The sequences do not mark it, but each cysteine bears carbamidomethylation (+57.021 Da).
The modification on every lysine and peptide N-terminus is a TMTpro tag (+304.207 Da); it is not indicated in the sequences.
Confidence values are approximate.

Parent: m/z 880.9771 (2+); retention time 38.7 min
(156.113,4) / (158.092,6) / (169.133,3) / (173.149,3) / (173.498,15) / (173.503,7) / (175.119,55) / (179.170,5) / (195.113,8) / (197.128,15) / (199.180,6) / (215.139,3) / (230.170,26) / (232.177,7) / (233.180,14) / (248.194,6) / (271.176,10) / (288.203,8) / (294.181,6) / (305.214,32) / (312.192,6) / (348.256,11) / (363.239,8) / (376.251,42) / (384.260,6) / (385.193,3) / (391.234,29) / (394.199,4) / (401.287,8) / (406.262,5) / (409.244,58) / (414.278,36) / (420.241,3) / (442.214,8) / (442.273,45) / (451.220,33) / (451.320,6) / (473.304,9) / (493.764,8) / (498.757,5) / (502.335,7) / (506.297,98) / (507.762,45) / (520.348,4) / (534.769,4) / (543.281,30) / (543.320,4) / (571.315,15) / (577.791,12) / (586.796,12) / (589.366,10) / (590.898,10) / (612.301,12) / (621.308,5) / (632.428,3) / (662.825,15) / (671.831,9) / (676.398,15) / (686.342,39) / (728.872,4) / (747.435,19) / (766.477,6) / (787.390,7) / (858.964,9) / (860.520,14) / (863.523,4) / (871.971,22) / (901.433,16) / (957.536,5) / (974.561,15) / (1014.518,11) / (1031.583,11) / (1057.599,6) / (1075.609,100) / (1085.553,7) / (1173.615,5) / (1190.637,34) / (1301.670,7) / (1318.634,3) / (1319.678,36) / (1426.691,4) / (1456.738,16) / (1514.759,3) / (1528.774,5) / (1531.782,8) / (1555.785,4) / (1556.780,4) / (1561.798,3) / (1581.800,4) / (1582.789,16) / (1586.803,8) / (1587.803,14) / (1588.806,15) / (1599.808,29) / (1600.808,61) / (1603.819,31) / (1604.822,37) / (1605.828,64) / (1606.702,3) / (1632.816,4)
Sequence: HEDTNLASSTLLR
Estimated confidence: moderate
Other contenders: HEDTNLASSTILR (very weak)
These differ only by I and L, which have the same mass.
Observed mass: 1759.940 Da
Labelled peaks for the first candidate: y1 at 175.119, y2 at 288.203, y3 at 401.287, y4 at 502.335, y5 at 589.366, y6 at 676.398, y7 at 747.435, y8 at 860.520, y9 at 974.561, y10 at 1075.609, y11 at 1190.637, y12 at 1319.678, b1 at 442.273, b2 at 571.315, b3 at 686.342, b4 at 787.390, b5 at 901.433, b6 at 1014.518, b6 2+ at 507.762, b7 at 1085.553, b7 2+ at 543.281, b8 2+ at 586.796, y1-NH3 at 158.092, y2-NH3 at 271.176, y3-NH3 at 384.260, y9-NH3 at 957.536, y10-H2O at 1057.599, y11-NH3 at 1173.615, y12-H2O at 1301.670, b6-H2O 2+ at 498.757, b7-NH3 2+ at 534.769, b8-H2O 2+ at 577.791, b9-H2O 2+ at 621.308, b10-H2O 2+ at 671.831, a1 at 414.278, a2 at 543.320, prec-H2O 2+ at 871.971, internal-TL-H2O at 197.128, internal-TL at 215.139, intact tag at 305.214

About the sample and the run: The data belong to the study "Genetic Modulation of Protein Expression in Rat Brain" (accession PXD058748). Sample source (organism): Rattus norvegicus. Sample conditions: material: whole brain. Protease for the digest: trypsin. The instrument was Orbitrap Fusion, and the fragmentation method was HCD.